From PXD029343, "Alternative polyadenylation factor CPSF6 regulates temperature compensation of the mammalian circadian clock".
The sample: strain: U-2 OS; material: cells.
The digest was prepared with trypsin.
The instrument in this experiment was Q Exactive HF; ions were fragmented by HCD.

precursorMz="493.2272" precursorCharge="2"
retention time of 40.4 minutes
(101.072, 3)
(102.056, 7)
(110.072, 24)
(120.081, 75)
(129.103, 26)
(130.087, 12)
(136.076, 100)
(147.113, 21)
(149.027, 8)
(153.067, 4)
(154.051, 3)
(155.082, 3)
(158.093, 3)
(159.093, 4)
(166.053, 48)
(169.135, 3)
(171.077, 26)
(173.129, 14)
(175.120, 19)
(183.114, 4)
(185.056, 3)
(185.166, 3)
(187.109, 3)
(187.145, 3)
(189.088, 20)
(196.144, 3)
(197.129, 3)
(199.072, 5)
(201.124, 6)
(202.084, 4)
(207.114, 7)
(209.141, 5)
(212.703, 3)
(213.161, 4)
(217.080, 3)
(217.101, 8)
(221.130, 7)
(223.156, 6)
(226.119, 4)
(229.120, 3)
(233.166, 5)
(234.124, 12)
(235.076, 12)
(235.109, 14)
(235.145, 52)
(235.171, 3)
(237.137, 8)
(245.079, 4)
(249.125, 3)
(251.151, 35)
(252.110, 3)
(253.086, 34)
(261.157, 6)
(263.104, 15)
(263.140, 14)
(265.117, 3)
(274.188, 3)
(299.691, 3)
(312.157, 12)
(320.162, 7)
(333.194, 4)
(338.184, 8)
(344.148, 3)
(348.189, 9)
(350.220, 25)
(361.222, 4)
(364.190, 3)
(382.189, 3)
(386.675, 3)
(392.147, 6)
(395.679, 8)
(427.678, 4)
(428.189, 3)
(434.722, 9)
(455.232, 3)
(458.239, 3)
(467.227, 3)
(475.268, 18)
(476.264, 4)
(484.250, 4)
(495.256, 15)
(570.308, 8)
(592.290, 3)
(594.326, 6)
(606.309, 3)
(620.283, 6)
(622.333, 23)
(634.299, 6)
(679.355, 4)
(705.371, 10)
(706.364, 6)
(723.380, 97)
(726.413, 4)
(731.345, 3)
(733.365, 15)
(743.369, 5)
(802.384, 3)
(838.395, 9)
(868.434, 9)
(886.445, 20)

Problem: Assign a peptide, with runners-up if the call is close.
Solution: IHVYGYSM[+15.9949], probability 0.98

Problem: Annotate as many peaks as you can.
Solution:
166.053: y1
253.086: y2
251.151: b2
350.220: b3
570.308: b5
733.365: b6
102.056: y1-CH4SO
189.088: y2-CH4SO
235.076: y2-H2O
427.678: y7-H2O^2
802.384: b7-H2O
223.156: a2
705.371: a6
320.162: int(VYG)
110.072: imm H
136.076: imm Y

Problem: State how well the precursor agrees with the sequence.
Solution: The deviation from the calculated m/z of 493.2260 is +2.4 ppm.

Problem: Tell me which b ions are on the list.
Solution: b2, b3, b5 and b6.

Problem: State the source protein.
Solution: 14 kDa phosphohistidine phosphatase (PHPT1, Q9NRX4), residues 88 to 95.